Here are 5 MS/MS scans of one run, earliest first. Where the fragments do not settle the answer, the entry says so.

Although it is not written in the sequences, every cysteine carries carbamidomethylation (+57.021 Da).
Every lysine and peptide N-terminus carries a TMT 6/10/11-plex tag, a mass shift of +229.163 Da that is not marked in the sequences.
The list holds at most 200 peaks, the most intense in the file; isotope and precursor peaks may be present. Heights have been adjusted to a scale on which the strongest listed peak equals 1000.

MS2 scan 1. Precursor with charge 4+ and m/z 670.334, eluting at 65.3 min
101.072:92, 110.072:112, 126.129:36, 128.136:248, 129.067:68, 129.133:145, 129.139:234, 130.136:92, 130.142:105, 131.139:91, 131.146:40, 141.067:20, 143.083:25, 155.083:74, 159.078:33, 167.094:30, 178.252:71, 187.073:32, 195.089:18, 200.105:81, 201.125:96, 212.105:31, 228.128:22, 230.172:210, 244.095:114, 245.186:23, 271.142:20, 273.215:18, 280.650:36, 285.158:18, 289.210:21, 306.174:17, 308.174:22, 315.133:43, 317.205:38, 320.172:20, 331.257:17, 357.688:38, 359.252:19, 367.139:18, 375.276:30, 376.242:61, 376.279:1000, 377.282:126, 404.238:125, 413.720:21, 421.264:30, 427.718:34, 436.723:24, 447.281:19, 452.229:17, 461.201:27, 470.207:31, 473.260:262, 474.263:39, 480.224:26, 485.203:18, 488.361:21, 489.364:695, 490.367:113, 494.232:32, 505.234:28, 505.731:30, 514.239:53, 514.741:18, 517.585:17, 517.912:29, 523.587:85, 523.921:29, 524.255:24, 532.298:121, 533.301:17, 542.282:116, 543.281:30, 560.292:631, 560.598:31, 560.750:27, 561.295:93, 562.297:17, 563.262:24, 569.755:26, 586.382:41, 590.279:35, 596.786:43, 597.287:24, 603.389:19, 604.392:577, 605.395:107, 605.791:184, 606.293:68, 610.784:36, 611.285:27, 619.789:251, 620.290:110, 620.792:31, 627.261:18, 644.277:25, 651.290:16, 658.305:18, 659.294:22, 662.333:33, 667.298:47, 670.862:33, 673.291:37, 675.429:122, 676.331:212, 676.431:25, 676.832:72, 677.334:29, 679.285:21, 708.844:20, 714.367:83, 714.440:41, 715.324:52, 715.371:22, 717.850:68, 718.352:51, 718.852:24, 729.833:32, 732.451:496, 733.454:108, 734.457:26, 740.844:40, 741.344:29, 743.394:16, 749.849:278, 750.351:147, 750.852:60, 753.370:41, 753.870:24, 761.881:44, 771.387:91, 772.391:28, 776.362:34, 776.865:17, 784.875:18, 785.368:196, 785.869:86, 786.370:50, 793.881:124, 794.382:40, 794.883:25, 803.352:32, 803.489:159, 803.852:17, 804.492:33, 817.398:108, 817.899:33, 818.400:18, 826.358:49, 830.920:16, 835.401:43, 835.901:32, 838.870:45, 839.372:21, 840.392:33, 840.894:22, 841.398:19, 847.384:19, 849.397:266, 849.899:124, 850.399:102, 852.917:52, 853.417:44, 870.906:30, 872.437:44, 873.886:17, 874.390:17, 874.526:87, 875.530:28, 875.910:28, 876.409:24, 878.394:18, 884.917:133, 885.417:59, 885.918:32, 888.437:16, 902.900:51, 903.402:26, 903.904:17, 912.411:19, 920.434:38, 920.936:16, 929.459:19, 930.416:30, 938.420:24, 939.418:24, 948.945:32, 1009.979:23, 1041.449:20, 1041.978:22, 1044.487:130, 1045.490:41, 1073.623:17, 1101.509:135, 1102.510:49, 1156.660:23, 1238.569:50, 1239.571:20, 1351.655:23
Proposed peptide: SSCSP(+15.99)GGTGDGHLM(+15.99)AQAAGADLK
Match confidence: 35%
Alternative assignments: another sequence or form, probability 65%
Labelled peaks: 376.279 = y1, 489.364 = y2, 245.186 = y2^2, 604.392 = y3, 675.429 = y4, 732.451 = y5, 803.489 = y6, 874.526 = y7, 1073.623 = y9, 317.205 = b1, 404.238 = b2, 878.394 = b7, 673.291 = b12^2, 729.833 = b13^2, 803.352 = b14^2, 838.870 = b15^2, 902.900 = b16^2, 938.420 = b17^2, 359.252 = y1-NH3, 586.382 = y3-H2O, 714.440 = y5-H2O, 1156.660 = y10-CH4SO, 289.210 = a1, 376.242 = a2, 850.399 = a7, 200.105 = internal-AAG, 244.095 = internal-GAD, 271.142 = internal-AQA, 308.174 = internal-GHL, 315.133 = internal-SP(+15.99)GG, 367.139 = internal-GDGH, 101.072 = imm(Q), 110.072 = imm(H), 230.172 = whole tag, 126.129 = reporter ion, 128.136 = reporter ion, 129.133 = reporter ion, 129.139 = reporter ion, 130.136 = reporter ion, 130.142 = reporter ion, 131.139 = reporter ion, 131.146 = reporter ion, 377.282 = y1 iso1, 490.367 = y2 iso1, 605.395 = y3 iso1, 676.431 = y4 iso1, 733.454 = y5 iso1, 734.457 = y5 iso2, 803.852 = b14^2 iso1, 804.492 = y6 iso1, 839.372 = b15^2 iso1, 875.530 = y7 iso1, 903.402 = b16^2 iso1, 903.904 = b16^2 iso2

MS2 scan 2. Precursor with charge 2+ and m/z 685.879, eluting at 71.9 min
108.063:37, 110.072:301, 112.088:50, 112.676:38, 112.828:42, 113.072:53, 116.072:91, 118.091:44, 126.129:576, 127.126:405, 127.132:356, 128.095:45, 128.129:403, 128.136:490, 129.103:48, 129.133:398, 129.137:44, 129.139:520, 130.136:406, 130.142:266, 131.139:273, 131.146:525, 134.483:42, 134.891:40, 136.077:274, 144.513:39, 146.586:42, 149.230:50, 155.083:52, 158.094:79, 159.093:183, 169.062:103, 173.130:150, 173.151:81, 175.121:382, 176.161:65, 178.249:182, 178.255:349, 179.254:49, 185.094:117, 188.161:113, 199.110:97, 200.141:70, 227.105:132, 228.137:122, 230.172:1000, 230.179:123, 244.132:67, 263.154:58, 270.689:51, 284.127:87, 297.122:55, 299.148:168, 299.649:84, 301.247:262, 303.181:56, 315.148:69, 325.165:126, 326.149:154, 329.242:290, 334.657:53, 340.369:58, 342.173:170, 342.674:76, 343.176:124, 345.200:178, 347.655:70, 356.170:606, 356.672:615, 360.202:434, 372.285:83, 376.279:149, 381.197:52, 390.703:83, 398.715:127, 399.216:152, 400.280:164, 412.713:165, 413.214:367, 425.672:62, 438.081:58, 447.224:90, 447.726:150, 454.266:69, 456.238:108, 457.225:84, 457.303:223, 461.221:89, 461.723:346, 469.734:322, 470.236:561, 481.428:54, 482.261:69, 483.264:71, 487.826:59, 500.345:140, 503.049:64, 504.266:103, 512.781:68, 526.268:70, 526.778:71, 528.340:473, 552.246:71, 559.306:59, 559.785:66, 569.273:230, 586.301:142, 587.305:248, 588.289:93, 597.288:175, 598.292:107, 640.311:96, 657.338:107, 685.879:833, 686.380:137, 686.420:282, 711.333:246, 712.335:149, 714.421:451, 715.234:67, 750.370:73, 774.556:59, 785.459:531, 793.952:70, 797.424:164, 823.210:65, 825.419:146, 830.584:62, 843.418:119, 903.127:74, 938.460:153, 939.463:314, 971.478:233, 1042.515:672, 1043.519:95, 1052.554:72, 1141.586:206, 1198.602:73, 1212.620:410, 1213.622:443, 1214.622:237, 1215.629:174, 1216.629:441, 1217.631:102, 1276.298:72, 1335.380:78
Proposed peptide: VAGAWAPEGQR
Match confidence: 99%
Alternative assignments: none
Matched intensity: 46%
Cleavages seen: 9 of 10
Cleavage: one end was not made by the enzyme
Labelled peaks: 175.121 = y1, 303.181 = y2, 360.202 = y3, 586.301 = y5, 657.338 = y6, 843.418 = y7, 971.478 = y9, 1042.515 = y10, 329.242 = b1, 400.280 = b2, 457.303 = b3, 528.340 = b4, 714.421 = b5, 785.459 = b6, 158.094 = y1-NH3, 569.273 = y5-NH3, 640.311 = y6-NH3, 301.247 = a1, 372.285 = a2, 500.345 = a4, 685.879 = p^2, 284.127 = internal-PEG, 315.148 = internal-GAW, 112.088 = imm(R-NH3), 159.093 = imm(W), 230.172 = whole tag, 126.129 = reporter ion, 127.126 = reporter ion, 127.132 = reporter ion, 128.129 = reporter ion, 128.136 = reporter ion, 129.133 = reporter ion, 129.137 = reporter ion, 129.139 = reporter ion, 130.136 = reporter ion, 130.142 = reporter ion, 131.139 = reporter ion, 131.146 = reporter ion, 686.380 = p^2 iso1, 1043.519 = y10 iso1

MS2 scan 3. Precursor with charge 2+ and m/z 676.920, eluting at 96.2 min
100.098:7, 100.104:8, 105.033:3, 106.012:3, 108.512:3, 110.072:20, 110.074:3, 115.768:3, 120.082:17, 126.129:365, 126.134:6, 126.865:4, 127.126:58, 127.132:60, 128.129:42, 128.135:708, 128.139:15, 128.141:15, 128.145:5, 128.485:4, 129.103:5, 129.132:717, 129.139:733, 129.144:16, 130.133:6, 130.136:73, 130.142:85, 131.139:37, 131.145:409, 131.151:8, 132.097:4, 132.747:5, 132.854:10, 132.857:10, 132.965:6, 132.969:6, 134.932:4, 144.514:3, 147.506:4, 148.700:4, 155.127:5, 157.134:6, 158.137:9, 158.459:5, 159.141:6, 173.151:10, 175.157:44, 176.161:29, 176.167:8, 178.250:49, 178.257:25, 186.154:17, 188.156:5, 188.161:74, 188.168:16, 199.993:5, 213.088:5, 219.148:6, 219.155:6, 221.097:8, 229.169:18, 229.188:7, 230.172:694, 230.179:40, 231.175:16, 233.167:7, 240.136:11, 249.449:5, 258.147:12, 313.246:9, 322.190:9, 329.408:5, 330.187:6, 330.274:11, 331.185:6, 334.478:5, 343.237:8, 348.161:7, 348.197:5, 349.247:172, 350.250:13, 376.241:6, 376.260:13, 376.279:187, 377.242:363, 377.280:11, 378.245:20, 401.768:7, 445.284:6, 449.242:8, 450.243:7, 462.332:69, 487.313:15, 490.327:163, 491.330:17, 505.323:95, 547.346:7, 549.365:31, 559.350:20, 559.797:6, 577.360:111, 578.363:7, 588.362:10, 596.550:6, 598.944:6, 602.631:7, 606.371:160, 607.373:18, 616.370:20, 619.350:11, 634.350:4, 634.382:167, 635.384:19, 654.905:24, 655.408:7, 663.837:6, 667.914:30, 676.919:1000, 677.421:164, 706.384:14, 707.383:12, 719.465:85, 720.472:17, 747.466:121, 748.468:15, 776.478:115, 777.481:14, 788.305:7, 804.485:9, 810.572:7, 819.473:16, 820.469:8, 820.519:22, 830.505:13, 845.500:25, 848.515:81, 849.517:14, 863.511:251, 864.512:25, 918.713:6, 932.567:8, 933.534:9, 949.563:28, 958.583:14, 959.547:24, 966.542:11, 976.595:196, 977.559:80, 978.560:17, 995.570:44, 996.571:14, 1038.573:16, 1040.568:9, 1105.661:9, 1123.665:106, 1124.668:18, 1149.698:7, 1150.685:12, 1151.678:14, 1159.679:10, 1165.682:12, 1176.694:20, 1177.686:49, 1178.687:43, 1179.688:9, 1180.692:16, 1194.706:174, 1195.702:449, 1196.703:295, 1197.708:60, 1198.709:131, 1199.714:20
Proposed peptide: FLSGLTEK
Match confidence: 99%
Alternative assignments: none
Matched intensity: 76%
Cleavages seen: 7 of 7
Cleavage: one end was not made by the enzyme
Labelled peaks: 376.279 = y1, 505.323 = y2, 606.371 = y3, 776.478 = y5, 863.511 = y6, 976.595 = y7, 377.242 = b1, 490.327 = b2, 577.360 = b3, 634.382 = b4, 747.466 = b5, 848.515 = b6, 977.559 = b7, 487.313 = y2-H2O, 588.362 = y3-H2O, 845.500 = y6-H2O, 958.583 = y7-H2O, 559.350 = b3-H2O, 616.370 = b4-H2O, 830.505 = b6-H2O, 959.547 = b7-H2O, 349.247 = a1, 462.332 = a2, 549.365 = a3, 820.519 = a6, 949.563 = a7, 667.914 = p-H2O^2, 676.919 = p^2, 240.136 = internal-LSG-H2O, 258.147 = internal-LSG, 120.082 = imm(F), 230.172 = whole tag, 126.129 = reporter ion, 126.134 = reporter ion, 127.126 = reporter ion, 127.132 = reporter ion, 128.129 = reporter ion, 128.135 = reporter ion, 128.139 = reporter ion, 128.141 = reporter ion, 129.132 = reporter ion, 129.139 = reporter ion, 129.144 = reporter ion, 130.133 = reporter ion, 130.136 = reporter ion, 130.142 = reporter ion, 131.139 = reporter ion, 131.145 = reporter ion, 131.151 = reporter ion, 231.175 = whole tag iso1, 350.250 = a1 iso1, 377.280 = y1 iso1, 378.245 = b1 iso1, 491.330 = b2 iso1, 578.363 = b3 iso1, 607.373 = y3 iso1, 635.384 = b4 iso1, 677.421 = p^2 iso1, 748.468 = b5 iso1, 777.481 = y5 iso1, 849.517 = b6 iso1, 864.512 = y6 iso1, 978.560 = b7 iso1

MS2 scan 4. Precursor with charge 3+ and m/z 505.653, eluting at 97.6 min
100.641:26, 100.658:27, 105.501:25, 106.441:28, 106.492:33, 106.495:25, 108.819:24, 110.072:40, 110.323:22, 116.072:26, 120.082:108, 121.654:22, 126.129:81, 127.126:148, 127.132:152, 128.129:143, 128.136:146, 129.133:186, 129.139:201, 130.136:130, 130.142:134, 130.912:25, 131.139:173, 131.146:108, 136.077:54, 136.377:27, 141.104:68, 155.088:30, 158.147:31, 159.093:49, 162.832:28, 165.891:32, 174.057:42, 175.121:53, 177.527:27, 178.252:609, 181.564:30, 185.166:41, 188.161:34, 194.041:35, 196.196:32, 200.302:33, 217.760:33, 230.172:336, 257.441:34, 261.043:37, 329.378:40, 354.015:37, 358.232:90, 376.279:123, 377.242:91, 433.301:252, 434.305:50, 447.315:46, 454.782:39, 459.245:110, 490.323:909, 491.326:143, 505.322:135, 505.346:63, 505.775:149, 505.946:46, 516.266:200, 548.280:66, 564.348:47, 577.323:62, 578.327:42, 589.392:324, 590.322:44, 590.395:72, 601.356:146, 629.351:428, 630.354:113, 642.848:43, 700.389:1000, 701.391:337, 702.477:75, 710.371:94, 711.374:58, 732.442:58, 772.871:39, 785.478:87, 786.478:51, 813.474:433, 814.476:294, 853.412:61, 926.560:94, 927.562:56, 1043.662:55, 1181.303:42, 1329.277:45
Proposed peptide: NDGIAILVGGK
Match confidence: 99%
Alternative assignments: none
Matched intensity: 69%
Cleavages seen: 9 of 10
Cleavage: one end was not made by the enzyme
Labelled peaks: 376.279 = y1, 433.301 = y2, 490.323 = y3, 589.392 = y4, 702.477 = y5, 459.245 = b2, 516.266 = b3, 629.351 = b4, 700.389 = b5, 813.474 = b6, 926.560 = b7, 601.356 = a4, 785.478 = a6, 230.172 = whole tag, 126.129 = reporter ion, 127.126 = reporter ion, 127.132 = reporter ion, 128.129 = reporter ion, 128.136 = reporter ion, 129.133 = reporter ion, 129.139 = reporter ion, 130.136 = reporter ion, 130.142 = reporter ion, 131.139 = reporter ion, 131.146 = reporter ion, 434.305 = y2 iso1, 491.326 = y3 iso1, 590.395 = y4 iso1, 630.354 = b4 iso1, 701.391 = b5 iso1, 786.478 = a6 iso1, 814.476 = b6 iso1, 927.562 = b7 iso1

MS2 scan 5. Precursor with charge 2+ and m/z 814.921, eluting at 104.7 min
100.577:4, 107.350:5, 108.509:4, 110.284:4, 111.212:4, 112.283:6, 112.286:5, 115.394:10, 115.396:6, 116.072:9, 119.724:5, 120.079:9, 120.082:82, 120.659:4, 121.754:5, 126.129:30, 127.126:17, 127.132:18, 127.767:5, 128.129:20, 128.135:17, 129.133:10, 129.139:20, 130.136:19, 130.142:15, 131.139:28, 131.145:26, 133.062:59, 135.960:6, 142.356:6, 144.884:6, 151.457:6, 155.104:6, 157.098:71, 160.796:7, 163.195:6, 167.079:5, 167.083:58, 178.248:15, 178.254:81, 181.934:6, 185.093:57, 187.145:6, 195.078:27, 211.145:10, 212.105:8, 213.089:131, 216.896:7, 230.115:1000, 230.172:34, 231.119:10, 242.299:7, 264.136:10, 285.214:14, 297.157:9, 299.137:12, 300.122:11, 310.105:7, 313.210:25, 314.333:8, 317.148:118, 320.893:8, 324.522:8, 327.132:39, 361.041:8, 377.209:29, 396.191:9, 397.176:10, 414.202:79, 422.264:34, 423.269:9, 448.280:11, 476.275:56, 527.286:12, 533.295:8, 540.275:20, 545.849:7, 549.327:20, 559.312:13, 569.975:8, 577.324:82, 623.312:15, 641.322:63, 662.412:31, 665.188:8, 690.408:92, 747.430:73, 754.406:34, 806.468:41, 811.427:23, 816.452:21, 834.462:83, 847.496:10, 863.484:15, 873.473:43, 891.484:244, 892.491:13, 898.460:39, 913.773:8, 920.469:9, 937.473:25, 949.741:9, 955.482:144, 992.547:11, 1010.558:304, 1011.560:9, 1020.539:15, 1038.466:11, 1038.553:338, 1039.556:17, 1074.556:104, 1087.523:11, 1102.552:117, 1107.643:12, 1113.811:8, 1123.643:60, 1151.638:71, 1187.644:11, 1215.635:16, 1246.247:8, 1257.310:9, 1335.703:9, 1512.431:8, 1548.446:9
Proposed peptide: M(+15.99)YTLGSGFIPSPN
Match confidence: 99%
Alternative assignments: none
Matched intensity: 75%
Cleavages seen: 12 of 12
Cleavage: one end was not made by the enzyme
Labelled peaks: 133.062 = y1, 230.115 = y2, 317.148 = y3, 414.202 = y4, 527.286 = y5, 377.209 = b1, 540.275 = b2, 641.322 = b3, 754.406 = b4, 811.427 = b5, 898.460 = b6, 955.482 = b7, 1102.552 = b8, 1215.635 = b9, 212.105 = y2-H2O, 213.089 = y2-NH3, 299.137 = y3-H2O, 300.122 = y3-NH3, 396.191 = y4-H2O, 397.176 = y4-NH3, 476.275 = b2-CH4SO, 577.324 = b3-CH4SO, 623.312 = b3-H2O, 690.408 = b4-CH4SO, 747.430 = b5-CH4SO, 834.462 = b6-CH4SO, 891.484 = b7-CH4SO, 937.473 = b7-H2O, 1038.553 = b8-CH4SO, 1151.638 = b9-CH4SO, 1074.556 = a8, 1187.644 = a9, 157.098 = internal-PS-CO, 167.083 = internal-PS-H2O, 185.093 = internal-PS, 211.145 = internal-IP, 120.082 = imm(F), 230.172 = whole tag, 126.129 = reporter ion, 127.126 = reporter ion, 127.132 = reporter ion, 128.129 = reporter ion, 128.135 = reporter ion, 129.133 = reporter ion, 129.139 = reporter ion, 130.136 = reporter ion, 130.142 = reporter ion, 131.139 = reporter ion, 131.145 = reporter ion, 231.119 = y2 iso1, 892.491 = b7-CH4SO iso1, 1039.556 = b8-CH4SO iso1

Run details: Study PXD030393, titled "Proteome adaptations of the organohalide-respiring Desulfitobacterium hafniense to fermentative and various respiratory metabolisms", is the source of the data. The biological source of the sample is Desulfitobacterium hafniense DCB-2. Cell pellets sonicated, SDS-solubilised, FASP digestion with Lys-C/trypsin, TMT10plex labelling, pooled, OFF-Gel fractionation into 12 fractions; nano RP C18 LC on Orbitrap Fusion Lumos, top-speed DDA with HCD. Sample details: strain: DCB-2; material: cells; extract: OFF-Gel peptide fraction; fraction: 04. Digestion enzyme: trypsin. Instrument: Orbitrap Fusion Lumos (fragmentation by HCD).